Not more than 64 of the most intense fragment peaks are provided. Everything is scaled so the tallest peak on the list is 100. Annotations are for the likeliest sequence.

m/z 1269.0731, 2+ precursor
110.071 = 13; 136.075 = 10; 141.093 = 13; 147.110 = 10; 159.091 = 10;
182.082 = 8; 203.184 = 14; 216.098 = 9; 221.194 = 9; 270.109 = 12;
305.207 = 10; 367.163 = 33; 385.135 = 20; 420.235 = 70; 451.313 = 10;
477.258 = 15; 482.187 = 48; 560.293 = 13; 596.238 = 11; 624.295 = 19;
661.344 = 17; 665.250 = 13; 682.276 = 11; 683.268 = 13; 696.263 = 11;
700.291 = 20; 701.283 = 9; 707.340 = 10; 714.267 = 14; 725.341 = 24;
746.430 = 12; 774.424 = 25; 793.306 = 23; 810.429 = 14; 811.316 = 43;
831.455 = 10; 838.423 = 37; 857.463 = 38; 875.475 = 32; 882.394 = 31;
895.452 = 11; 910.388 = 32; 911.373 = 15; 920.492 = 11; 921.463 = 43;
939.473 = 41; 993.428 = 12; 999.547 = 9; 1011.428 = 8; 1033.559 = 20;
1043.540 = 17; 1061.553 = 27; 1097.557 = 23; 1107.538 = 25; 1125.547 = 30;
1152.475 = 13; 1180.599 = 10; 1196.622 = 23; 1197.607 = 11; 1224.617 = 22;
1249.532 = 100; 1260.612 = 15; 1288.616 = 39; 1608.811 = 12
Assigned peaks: 182.082 [y1 +Y], 1152.475 [y12], 1249.532 [y13 +P], 420.235 [b1 +(itraq8)-D], 477.258 [b2 +G], 624.295 [b3 +M(ox)], 725.341 [b4 +T], 838.423 [b5 +L], 939.473 [b6 +T], 1125.547 [b7 +W], 1288.616 [b8 +Y], 560.293 [b3-64], 661.344 [b4-64], 707.340 [b4-18], 774.424 [b5-64], 875.475 [b6-64], 921.463 [b6-18], 1061.553 [b7-64], 1107.538 [b7-18], 1224.617 [b8-64], 810.429 [a5], 1097.557 [a7], 1260.612 [a8], 270.109 [PGD internal], 367.163 [PPGD internal], 385.135 [PGDD internal], 482.187 [PPGDD internal], 136.075 [imm. Y], 159.091 [imm. W]
Potential peptides:
1. (itraq8)-DGM(ox)TLTWYPPGDDGGSQVTGY [firm, 99%]
Share of listed intensity explained: 60%
Bond coverage: 10 of 20
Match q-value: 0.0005
Neutral mass: 2536.132 Da
Termini: one end was not made by the enzyme

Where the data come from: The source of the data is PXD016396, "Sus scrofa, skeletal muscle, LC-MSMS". Organism(s): Sus scrofa domesticus. Sample conditions: run type: fraction series; strain: Duroc x Landrace x Large White crossbred; material: longissimus dorsi skeletal muscle; multiplexed diets: control (1.31% lysine), lysine deficiency (0.83% lysine), lysine rescue, pooled reference; fraction: 10. Digestion of the proteins employed trypsin. Peptides were fragmented with HCD and the spectra were recorded on Orbitrap Fusion.